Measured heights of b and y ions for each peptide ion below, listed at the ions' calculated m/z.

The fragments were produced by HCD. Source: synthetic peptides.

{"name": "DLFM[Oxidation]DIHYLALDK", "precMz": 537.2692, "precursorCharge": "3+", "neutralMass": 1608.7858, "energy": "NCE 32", "mass": [147.113, 229.118, 262.140, 375.224, 430.237, 446.261, 486.779, 523.222, 544.293, 559.345, 617.810, 691.345, 722.408, 747.887, 859.467, 972.551, 1087.578, 1235.577], "height": [27, 25, 32, 11, 15, 25, 12, 7, 17, 20, 58, 100, 41, 12, 42, 9, 28, 9], "annotation": ["y1+", "b2+", "y2+", "y3+", "y7++", "y4+", "y8++", "b4+", "y9++", "y5+", "y10++", "y11++", "y6+", "y12++", "y7+", "y8+", "y9+", "b10+"]}

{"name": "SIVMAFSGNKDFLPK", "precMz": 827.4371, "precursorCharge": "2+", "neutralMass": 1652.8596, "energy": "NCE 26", "mass": [147.113, 201.123, 244.166, 300.192, 357.250, 431.232, 502.269, 503.272, 504.318, 576.806, 612.325, 619.345, 649.338, 677.845, 727.379, 736.370, 861.483, 918.504, 1005.536, 1035.529, 1150.556, 1152.605, 1223.642, 1297.625, 1354.682, 1410.709, 1453.751], "height": [4, 24, 100, 29, 6, 9, 14, 2, 17, 6, 8, 4, 2, 26, 50, 4, 3, 13, 28, 2, 18, 33, 24, 13, 20, 52, 5], "annotation": ["y1+", "b2+", "y2+", "b3+", "y3+", "b4+", "b5+", "y9++", "y4+", "y10++", "y11++", "y5+", "b6+", "y12++", "y13++", "b7+", "y7+", "y8+", "y9+", "b10+", "b11+", "y10+", "y11+", "b12+", "y12+", "b13+", "y13+"]}

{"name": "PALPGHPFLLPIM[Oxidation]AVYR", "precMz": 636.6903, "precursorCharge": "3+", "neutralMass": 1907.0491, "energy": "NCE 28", "mass": [169.097, 175.119, 282.181, 287.161, 335.687, 338.182, 384.707, 409.221, 433.234, 436.255, 437.251, 465.763, 489.776, 522.305, 546.318, 570.832, 573.314, 655.323, 668.378, 736.410, 736.908, 768.407, 813.945, 817.436, 865.460, 867.476, 870.487, 906.005, 930.520, 978.544, 1043.604, 1091.628, 1238.697, 1335.749], "height": [68, 3, 34, 6, 4, 3, 2, 34, 60, 2, 4, 62, 9, 26, 4, 6, 32, 22, 12, 2, 4, 11, 56, 8, 100, 18, 24, 18, 19, 19, 26, 12, 4, 15], "annotation": ["b2+", "y1+", "b3+", "b6++", "b7++", "y2+", "y6++", "b8++", "y7++", "b5+", "y3+", "b9++", "y8++", "b10++", "y9++", "b11++", "b6+", "y5+", "y11++", "b14++", "y12++", "y6+", "y14++", "b8+", "y7+", "b16++", "y15++", "y16++", "b9+", "y8+", "b10+", "y9+", "y10+", "y11+"]}

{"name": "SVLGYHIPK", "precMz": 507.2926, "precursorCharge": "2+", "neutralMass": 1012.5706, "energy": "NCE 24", "mass": [147.113, 187.108, 244.166, 300.192, 357.213, 357.250, 357.700, 414.242, 463.777, 494.309, 657.336, 714.393, 770.420, 827.477, 867.472], "height": [6, 63, 36, 11, 3, 6, 3, 93, 8, 6, 14, 61, 28, 100, 3], "annotation": ["y1+", "b2+", "y2+", "b3+", "b4+", "y3+", "y6++", "y7++", "y8++", "y4+", "b6+", "y6+", "b7+", "y7+", "b8+"]}

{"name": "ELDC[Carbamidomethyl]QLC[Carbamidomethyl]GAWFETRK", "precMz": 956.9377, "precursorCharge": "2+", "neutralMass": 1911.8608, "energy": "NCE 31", "mass": [147.113, 243.134, 358.161, 404.262, 518.192, 533.304, 577.774, 634.316, 646.250, 680.373, 698.346, 759.334, 778.361, 835.874, 866.452, 892.416, 919.365, 937.489, 994.510, 1047.423, 1154.541, 1233.503, 1267.625, 1395.684, 1555.714, 1670.741], "height": [3, 7, 7, 32, 10, 29, 2, 4, 17, 44, 5, 17, 52, 34, 53, 10, 4, 17, 70, 9, 100, 2, 51, 16, 4, 6], "annotation": ["y1+", "b2+", "b3+", "y3+", "b4+", "y4+", "y9++", "y10++", "b5+", "y5+", "y11++", "b6+", "y12++", "y13++", "y6+", "y14++", "b7+", "y7+", "y8+", "b9+", "y9+", "b10+", "y10+", "y11+", "y12+", "y13+"]}

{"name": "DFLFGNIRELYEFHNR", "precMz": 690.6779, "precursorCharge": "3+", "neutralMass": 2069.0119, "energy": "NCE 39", "mass": [175.119, 213.614, 263.103, 289.162, 376.187, 426.221, 573.289, 632.315, 688.857, 702.332, 745.879, 774.389, 847.924, 865.395, 904.466, 978.479, 1092.547, 1107.522], "height": [33, 3, 60, 8, 4, 13, 25, 5, 6, 13, 5, 53, 100, 14, 42, 11, 3, 20], "annotation": ["y1+", "y3++", "b2+", "y2+", "b3+", "y3+", "y4+", "y9++", "y10++", "y5+", "y11++", "y12++", "y13++", "y6+", "y14++", "y7+", "b9+", "y8+"]}

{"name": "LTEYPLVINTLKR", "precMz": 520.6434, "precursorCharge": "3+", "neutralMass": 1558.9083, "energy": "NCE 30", "mass": [175.119, 215.139, 303.214, 344.182, 372.740, 416.298, 422.274, 478.816, 517.346, 527.343, 608.874, 631.389, 673.396, 723.919, 744.473, 816.450, 843.541, 956.625, 1053.678, 1216.741], "height": [6, 16, 2, 4, 3, 2, 6, 6, 4, 100, 33, 18, 13, 14, 30, 2, 23, 9, 25, 2], "annotation": ["y1+", "b2+", "y2+", "b3+", "y6++", "y3+", "y7++", "y8++", "y4+", "y9++", "y10++", "y5+", "y11++", "y12++", "y6+", "b7+", "y7+", "y8+", "y9+", "y10+"]}

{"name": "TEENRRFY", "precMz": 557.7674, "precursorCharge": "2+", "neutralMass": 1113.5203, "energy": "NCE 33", "mass": [182.081, 231.098, 329.150, 360.140, 378.201, 393.696, 442.722, 467.230, 485.251, 507.244, 630.284], "height": [54, 49, 9, 5, 100, 47, 75, 23, 13, 11, 6], "annotation": ["y1+", "b2+", "y2+", "b3+", "y5++", "b6++", "y6++", "b7++", "y3+", "y7++", "b5+"]}

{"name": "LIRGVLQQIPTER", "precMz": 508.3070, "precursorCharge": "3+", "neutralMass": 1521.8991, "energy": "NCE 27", "mass": [175.119, 251.635, 308.177, 326.729, 390.758, 405.209, 454.787, 502.262, 511.329, 539.366, 615.346, 652.450, 743.405, 780.509, 908.568, 1021.652], "height": [3, 16, 1, 1, 11, 3, 18, 100, 2, 7, 9, 10, 6, 9, 17, 3], "annotation": ["y1+", "y4++", "y5++", "b6++", "b7++", "y3+", "b8++", "y4+", "b9++", "b5+", "y5+", "b6+", "y6+", "b7+", "b8+", "b9+"]}

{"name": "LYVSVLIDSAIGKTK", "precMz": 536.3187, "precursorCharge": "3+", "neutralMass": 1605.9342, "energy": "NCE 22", "mass": [277.155, 376.223, 523.316, 546.361, 572.850, 616.366, 665.901, 704.430, 747.432, 819.457, 932.541], "height": [23, 3, 4, 1, 3, 29, 100, 1, 18, 2, 1], "annotation": ["b2+", "b3+", "y10++", "y5+", "y11++", "y12++", "y13++", "y7+", "y14++", "y8+", "y9+"]}

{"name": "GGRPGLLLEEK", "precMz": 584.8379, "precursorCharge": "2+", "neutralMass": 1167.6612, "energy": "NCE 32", "mass": [115.050, 147.113, 271.151, 276.155, 326.200, 382.742, 405.198, 425.226, 447.264, 449.766, 511.785, 518.282, 538.310, 631.366, 651.394, 744.450, 764.478, 801.472, 893.520, 898.524, 1022.563], "height": [2, 49, 27, 48, 8, 10, 13, 2, 8, 7, 2, 12, 16, 6, 55, 1, 56, 1, 100, 21, 49], "annotation": ["b2+", "y1+", "b3+", "y2+", "b7++", "b8++", "y3+", "b5+", "b9++", "y8++", "b10++", "y4+", "b6+", "y5+", "b7+", "y6+", "b8+", "y7+", "b9+", "y8+", "b10+"]}

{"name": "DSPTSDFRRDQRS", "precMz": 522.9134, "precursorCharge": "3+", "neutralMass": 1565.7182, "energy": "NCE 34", "mass": [203.066, 390.210, 401.167, 482.757, 505.237, 531.752, 540.271, 583.787, 589.265, 634.311, 682.837], "height": [29, 24, 16, 61, 13, 8, 5, 24, 3, 53, 100], "annotation": ["b2+", "y3+", "b4+", "y7++", "y4+", "b9++", "y8++", "y9++", "b10++", "y10++", "y11++"]}

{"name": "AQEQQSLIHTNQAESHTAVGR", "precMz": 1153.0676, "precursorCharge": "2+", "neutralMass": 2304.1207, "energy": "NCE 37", "mass": [175.119, 200.103, 232.140, 329.146, 331.209, 402.246, 503.294, 585.263, 640.353, 727.385, 856.427, 927.464, 1037.501, 1055.523, 1169.566, 1270.613, 1407.672], "height": [44, 100, 61, 50, 24, 27, 39, 22, 24, 79, 29, 46, 24, 22, 38, 74, 76], "annotation": ["y1+", "b2+", "y2+", "b3+", "y3+", "y4+", "y5+", "b5+", "y6+", "y7+", "y8+", "y9+", "b19++", "y10+", "y11+", "y12+", "y13+"]}